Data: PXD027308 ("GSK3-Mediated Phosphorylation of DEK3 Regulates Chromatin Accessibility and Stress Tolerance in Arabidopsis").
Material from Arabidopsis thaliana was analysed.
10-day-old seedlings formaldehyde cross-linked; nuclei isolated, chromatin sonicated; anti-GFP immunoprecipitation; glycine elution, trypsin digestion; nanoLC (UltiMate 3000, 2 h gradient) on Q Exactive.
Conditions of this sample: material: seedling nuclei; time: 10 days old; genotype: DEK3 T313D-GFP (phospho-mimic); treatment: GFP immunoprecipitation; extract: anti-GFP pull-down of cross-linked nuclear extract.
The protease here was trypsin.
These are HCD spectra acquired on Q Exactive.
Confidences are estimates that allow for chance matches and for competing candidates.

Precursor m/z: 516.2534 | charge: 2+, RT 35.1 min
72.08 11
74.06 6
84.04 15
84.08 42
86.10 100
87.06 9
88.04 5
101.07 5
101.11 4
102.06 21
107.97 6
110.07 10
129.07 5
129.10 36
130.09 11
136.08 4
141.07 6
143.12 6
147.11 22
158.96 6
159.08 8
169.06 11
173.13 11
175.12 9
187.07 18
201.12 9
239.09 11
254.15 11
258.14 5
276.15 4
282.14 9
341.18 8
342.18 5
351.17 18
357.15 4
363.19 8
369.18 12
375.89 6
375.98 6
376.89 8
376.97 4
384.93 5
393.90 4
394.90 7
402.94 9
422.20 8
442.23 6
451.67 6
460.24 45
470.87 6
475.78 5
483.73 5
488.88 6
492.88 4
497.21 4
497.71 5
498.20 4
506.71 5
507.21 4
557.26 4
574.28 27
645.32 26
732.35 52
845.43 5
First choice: EGLSANPSEK
Confidence: almost certain
Monoisotopic mass: 1030.4931 Da
Mass error: -0.8 ppm
Share of listed intensity explained: 68%
Stretches of unproven order: E1-G2
Assignments:
84.04 Imm-E-H2O
84.08 Imm-K-NH3
86.10 Imm-L/I
87.06 Imm-N
101.11 Imm-K
102.06 a1+
129.10 y1-H2O+
130.09 y1-NH3+
147.11 y1+
159.08 a2+
169.06 b2-H2O+
173.13 LS-CO internal
187.07 b2+
201.12 LS internal
258.14 y2-H2O+
276.15 y2+
282.14 b3-H2O+
363.19 y3+
369.18 b4-H2O+
442.23 y4-H2O+
460.24 y4+
557.26 y5-NH3+
574.28 y5+
645.32 y6+
732.35 y7+
845.43 y8+